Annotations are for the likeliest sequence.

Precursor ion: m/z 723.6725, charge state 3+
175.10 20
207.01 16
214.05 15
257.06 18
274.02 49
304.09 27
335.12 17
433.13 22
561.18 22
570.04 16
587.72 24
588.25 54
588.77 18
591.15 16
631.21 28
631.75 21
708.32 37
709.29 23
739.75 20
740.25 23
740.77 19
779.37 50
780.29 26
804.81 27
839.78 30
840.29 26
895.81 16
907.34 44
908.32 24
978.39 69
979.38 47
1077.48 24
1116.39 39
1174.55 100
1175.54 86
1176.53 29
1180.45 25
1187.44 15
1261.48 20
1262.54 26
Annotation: [(175.10, "y1"), (304.09, "y2"), (433.13, "y3"), (561.18, "y4"), (708.32, "y5"), (779.37, "y6"), (907.34, "y7"), (978.39, "y8"), (1077.48, "y9"), (1174.55, "y10"), (588.25, "y10(2+)"), (1261.48, "y11"), (631.21, "y11(2+)"), (740.25, "y13(2+)"), (839.78, "y15(2+)"), (1262.54, "b13"), (274.02, "b3-H2O"), (207.01, "a2"), (335.12, "a4"), (804.81, "b16(2+) or y14(2+)"), (780.29, "y6 13C"), (979.38, "y8 13C"), (1175.54, "y10 13C")]
Possible identities:
1. FSGAQAEGC(cam)SPVAQAFKEER, 0.99
Modifications: carbamidomethylation on C9; Formula: C92H141N27O32S; Error: +0.0 ppm; Explained intensity: 70%; Bonds covered: 13 of 19; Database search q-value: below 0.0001; Protein match: Threonine synthase (Tery_4348, Q10WN4); Location: 280-299; Taxon: Trichodesmium erythraeum; Measured neutral mass: 2167.996 Da

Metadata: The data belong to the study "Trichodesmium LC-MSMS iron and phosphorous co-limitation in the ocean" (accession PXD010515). Taxon: Trichodesmium erythraeum IMS101. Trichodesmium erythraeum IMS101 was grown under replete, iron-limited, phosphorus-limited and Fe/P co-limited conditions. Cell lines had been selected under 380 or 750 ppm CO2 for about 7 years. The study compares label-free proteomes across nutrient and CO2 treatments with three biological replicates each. Experimental condition: strain: IMS101. Proteolysis was carried out with trypsin. Measurements were performed with Orbitrap Fusion as the instrument. Low-resolution MS/MS; allow 0.5 m/z on fragment masses.